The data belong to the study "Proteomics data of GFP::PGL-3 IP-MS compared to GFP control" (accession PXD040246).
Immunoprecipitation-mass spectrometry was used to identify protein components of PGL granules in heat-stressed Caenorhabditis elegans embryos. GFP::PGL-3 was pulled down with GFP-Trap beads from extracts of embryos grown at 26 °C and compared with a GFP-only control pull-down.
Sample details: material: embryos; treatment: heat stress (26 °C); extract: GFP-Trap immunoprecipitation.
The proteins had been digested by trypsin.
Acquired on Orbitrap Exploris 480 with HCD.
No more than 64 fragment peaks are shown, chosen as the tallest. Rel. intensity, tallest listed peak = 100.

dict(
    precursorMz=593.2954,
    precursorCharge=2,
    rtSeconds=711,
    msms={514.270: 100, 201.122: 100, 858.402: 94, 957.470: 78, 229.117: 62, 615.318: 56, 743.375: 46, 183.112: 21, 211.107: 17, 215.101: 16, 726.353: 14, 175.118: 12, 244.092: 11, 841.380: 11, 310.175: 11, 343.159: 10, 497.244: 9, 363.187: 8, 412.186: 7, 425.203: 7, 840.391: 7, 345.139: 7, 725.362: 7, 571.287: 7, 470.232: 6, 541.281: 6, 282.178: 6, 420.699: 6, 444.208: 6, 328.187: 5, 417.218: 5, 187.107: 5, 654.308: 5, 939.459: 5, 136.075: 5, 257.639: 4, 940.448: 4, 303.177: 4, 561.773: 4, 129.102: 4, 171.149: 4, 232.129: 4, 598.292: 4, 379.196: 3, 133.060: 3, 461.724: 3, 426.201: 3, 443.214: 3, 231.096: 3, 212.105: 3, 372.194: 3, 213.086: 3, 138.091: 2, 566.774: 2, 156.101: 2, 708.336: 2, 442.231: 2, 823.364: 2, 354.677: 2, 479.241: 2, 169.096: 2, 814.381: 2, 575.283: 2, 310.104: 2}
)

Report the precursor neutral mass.
A neutral mass of 1184.576 Da follows from (m/z − 1.00728) × 2.

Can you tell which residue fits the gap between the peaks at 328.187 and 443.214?
A residue mass of 115.027, that of aspartate (D), matches the observed gap of 115.027.

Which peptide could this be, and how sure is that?
EVVDQTPNQR (high)

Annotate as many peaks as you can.
175.118 -> y1; 187.107 -> int. VD-CO; 201.122 -> a2; 211.107 -> b2-H2O; 215.101 -> int. VD; 229.117 -> b2; 244.092 -> int. DQ; 303.177 -> y2; 310.175 -> b3-H2O; 328.187 -> b3; 343.159 -> int. VDQ; 345.139 -> int. DQT; 363.187 -> y6-H2O++; 372.194 -> y6++; 417.218 -> y3; 420.699 -> y7-H2O++; 425.203 -> b4-H2O; 442.231 -> int. VVDQ; 443.214 -> b4; 444.208 -> int. VDQT; 470.232 -> y8-H2O++; 479.241 -> y8++; 497.244 -> y4-NH3; 514.270 -> y4; 598.292 -> y5-NH3; 615.318 -> y5; 654.308 -> b6-H2O; 725.362 -> y6-H2O; 726.353 -> y6-NH3; 743.375 -> y6; 840.391 -> y7-H2O; 841.380 -> y7-NH3; 858.402 -> y7; 939.459 -> y8-H2O; 940.448 -> y8-NH3; 957.470 -> y8

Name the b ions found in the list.
b2, b3 and b4.

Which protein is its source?
SWI/SNF chromatin remodeling complex core catalytic subunit swsn-4 (swsn-4, G5EF53), residues 1103 to 1112.